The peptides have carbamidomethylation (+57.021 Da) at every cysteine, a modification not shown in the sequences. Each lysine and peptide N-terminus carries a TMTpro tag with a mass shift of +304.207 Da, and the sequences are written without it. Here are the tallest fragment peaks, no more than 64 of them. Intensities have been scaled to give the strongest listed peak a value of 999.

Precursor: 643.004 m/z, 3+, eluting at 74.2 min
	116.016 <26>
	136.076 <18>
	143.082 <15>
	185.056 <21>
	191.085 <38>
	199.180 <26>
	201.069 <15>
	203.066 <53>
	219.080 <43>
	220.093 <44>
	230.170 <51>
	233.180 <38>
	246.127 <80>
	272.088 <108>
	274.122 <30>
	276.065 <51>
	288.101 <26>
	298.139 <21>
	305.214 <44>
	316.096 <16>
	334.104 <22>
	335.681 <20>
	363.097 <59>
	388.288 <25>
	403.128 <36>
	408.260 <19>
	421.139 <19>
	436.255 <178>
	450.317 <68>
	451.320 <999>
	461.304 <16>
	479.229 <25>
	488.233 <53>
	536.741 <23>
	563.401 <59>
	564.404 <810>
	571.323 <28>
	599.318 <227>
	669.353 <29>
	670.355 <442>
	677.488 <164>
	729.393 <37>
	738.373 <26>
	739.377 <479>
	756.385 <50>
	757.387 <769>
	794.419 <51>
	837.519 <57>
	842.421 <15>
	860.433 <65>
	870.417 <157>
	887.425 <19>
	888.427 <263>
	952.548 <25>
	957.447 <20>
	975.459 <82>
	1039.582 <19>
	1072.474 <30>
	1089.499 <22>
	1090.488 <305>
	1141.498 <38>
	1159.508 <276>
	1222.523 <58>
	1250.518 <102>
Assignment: MYASMSDCLIK [high]
Theoretical neutral mass: 1925.9910 Da
Matched intensity: 83%
Bond coverage: 10 of 10
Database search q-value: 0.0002
Source protein: Mitochondrial glutamate carrier 1 (Slc25a22, A0A0G2K5L2)
Residues the ladder does not order: none
Fragment ions: 451.320 = y1, 564.404 = y2, 677.488 = y3, 837.519 = y4, 952.548 = y5, 1039.582 = y6, 436.255 = b1, 599.318 = b2, 670.355 = b3, 757.387 = b4, 888.427 = b5, 975.459 = b6, 1090.488 = b7, 1250.518 = b8, 739.377 = b4-H2O, 870.417 = b5-H2O, 957.447 = b6-H2O, 1072.474 = b7-H2O, 408.260 = a1, 571.323 = a2, 729.393 = a4, 860.433 = a5, 1222.523 = a8, 185.056 = int SD-H2O, 191.085 = int SM-CO, 201.069 = int SM-H2O, 203.066 = int SD, 219.080 = int SM, 246.127 = int CL-CO, 274.122 = int CL, 276.065 = int DC, 316.096 = int MSD-H2O, 334.104 = int MSD, 363.097 = int SDC, 421.139 = int SMSD, 136.076 = imm(Y), 305.214 = tag ion

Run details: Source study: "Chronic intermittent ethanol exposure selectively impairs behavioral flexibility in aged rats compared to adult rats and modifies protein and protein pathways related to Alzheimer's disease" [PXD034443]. The sample comes from Rattus norvegicus. Recorded for this sample: material: hippocampus; time: aged (70 weeks old at start); tmt mix: ethanol gavage and water gavage rats; fraction: 10. Digestion was done with trypsin. The instrument in this experiment was Q Exactive HF.